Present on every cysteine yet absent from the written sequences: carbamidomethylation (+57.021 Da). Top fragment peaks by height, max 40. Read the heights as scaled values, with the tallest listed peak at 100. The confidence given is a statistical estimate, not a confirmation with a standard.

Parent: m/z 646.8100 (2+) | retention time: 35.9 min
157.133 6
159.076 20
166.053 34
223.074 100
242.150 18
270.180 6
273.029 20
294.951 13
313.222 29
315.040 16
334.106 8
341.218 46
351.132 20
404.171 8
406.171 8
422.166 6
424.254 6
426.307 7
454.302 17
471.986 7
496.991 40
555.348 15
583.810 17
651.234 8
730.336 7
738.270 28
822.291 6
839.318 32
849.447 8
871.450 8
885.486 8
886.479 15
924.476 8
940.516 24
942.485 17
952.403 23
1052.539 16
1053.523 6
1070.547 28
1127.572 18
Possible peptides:
- AIGVLTSGGDAQGM[Oxidation] (very high)
Theoretical neutral mass: 1291.6078 Da | Precursor mass error: -1.8 ppm | Share of listed intensity explained: 73% | Precursor neutral mass: 1291.605 Da
Annotated peaks: 166.05 is y1, 223.07 is y2, 351.13 is y3, 422.17 is y4, 651.23 is y7, 738.27 is y8, 839.32 is y9, 952.40 is y10, 242.15 is b3, 341.22 is b4, 454.30 is b5, 555.35 is b6, 871.45 is b10, 942.49 is b11, 1070.55 is b12, 1127.57 is b13, 159.08 is y2-CH4SO, 334.11 is y3-NH3, 822.29 is y9-NH3, 924.48 is b11-H2O, 1052.54 is b12-H2O, 1053.52 is b12-NH3, 157.13 is a2, 313.22 is a4, 426.31 is a5, 270.18 is internal IGV

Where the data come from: The sample derives from Homo sapiens. Which fragmentation method? HCD.